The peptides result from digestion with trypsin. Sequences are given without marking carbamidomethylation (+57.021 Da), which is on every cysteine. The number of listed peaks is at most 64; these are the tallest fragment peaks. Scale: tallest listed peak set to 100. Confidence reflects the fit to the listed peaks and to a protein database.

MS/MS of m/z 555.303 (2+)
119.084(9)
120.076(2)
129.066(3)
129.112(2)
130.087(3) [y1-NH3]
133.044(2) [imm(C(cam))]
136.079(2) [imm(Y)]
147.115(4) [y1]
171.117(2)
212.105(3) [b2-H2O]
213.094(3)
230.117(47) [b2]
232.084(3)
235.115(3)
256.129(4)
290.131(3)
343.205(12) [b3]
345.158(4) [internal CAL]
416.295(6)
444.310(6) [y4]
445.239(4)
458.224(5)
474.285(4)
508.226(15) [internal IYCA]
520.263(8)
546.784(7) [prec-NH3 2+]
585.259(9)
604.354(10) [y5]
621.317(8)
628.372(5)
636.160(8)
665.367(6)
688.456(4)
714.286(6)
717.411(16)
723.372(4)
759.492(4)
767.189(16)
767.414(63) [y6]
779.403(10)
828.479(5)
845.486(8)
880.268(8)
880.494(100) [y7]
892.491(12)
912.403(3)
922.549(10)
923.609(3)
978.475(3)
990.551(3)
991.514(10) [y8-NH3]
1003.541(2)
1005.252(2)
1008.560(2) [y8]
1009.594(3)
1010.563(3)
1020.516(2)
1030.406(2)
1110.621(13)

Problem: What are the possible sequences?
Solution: TQIYCALLK (confidence 99%)

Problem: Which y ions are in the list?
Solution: y1, y4, y5, y6, y7 and y8.